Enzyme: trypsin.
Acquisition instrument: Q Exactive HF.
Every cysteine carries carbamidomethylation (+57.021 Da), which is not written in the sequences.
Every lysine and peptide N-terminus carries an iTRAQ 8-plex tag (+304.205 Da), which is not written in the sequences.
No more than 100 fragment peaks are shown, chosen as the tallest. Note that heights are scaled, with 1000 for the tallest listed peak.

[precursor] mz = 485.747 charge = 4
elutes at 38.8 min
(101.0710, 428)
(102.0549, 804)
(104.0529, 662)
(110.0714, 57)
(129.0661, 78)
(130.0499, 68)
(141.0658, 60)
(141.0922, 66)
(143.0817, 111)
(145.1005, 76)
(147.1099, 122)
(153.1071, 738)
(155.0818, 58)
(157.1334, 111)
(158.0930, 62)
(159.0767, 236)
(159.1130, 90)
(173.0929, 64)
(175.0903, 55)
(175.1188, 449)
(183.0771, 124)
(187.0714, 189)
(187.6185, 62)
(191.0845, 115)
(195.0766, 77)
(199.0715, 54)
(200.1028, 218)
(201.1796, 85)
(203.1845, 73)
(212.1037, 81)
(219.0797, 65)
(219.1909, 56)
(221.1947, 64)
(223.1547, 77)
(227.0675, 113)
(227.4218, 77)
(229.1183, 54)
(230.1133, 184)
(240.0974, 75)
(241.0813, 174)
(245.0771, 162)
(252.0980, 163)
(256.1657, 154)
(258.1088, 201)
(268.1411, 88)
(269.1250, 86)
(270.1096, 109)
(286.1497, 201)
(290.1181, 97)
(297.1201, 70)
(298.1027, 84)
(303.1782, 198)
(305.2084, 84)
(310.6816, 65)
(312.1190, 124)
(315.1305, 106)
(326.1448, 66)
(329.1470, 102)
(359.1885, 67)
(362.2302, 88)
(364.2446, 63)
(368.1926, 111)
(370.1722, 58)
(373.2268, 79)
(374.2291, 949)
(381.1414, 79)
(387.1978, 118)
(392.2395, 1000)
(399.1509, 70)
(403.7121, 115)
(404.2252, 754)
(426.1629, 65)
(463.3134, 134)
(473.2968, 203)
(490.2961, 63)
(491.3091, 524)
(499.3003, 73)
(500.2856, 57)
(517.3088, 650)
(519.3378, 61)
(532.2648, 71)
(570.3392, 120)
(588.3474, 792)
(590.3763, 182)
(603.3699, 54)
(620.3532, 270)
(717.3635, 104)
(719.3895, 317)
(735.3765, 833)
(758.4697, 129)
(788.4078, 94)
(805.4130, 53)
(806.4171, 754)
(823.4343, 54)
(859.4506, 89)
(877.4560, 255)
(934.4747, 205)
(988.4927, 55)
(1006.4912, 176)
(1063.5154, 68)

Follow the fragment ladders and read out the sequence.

Charge 4+ and m/z 485.747 put the neutral mass of the precursor at 1938.959 Da.

Starting from water plus a proton (19.018), the y series reads from the C-terminus:
y1 175.1188: +156.1010 = R
y2 303.1782: +128.0594 = Q
y3 404.2252: +101.0470 = T
y4 517.3088: +113.0836 = L/I
y5 588.3474: +71.0386 = A
y6 719.3895: +131.0421 = M
y8 877.4560: +158.0665 = a gap consistent with A + S, or G + T
y9 1006.4912: +129.0352 = E
Mass difference, last y ion to MH+: 933.47 = a gap, left open

b series, read from the N-terminus, beginning at a proton (1.007):
b1 392.2395: +391.2322 = S with the terminal +304.21
b2 491.3091: +99.0696 = V
b3 620.3532: +129.0441 = E
b4 735.3765: +115.0233 = D
b5 806.4171: +71.0406 = A
b6 934.4747: +128.0576 = Q
b7 1063.5154: +129.0407 = E

From these steps alone: SVEDAQE(158.0665 Da)MALTQR. L = Leu or Ile.

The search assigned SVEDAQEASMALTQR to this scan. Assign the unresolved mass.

The gap of 158.0665 is AS, calculated 158.069.
The whole peptide comes to 1938.962 Da, against 1938.959 measured.

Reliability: firm
Labelled peaks: 392.2395: b1, 735.3765: b4, 102.0549: Imm-E, 588.3474: y5, 806.4171: b5, 404.2252: y3, 104.0529: Imm-M, 517.3088: y4, 491.3091: b2, 175.1188: y1, 101.0710: Imm-Q, 719.3895: y6, 620.3532: b3, 877.4560: y8, 159.0767: int AS, 200.1028: int AQ, 934.4747: b6, 473.2968: b2-H2O, 286.1497: y2-NH3, 258.1088: int QE, 303.1782: y2, 187.0714: int DA, 230.1133: int TQ, 1006.4912: y9, 245.0771: int ED, 463.3134: a2, 570.3392: y5-H2O, 387.1978: y3-NH3, 191.0845: int SM-CO, 403.7121: y7²⁺, 227.0675: int ED-H2O, 315.1305: int DAQ, 717.3635: b4-H2O, 329.1470: int AQE, 290.1181: int ASM, 788.4078: b5-H2O, 859.4506: y8-H2O, 212.1037: int TQ-H2O, 240.0974: int QE-H2O, 499.3003: y4-H2O, 1063.5154: b7, 219.0797: int SM, 364.2446: a1, 158.0930: y1-NH3, 141.0658: int AS-H2O, 500.2856: y4-NH3, 988.4927: y9-H2O, 229.1183: int VE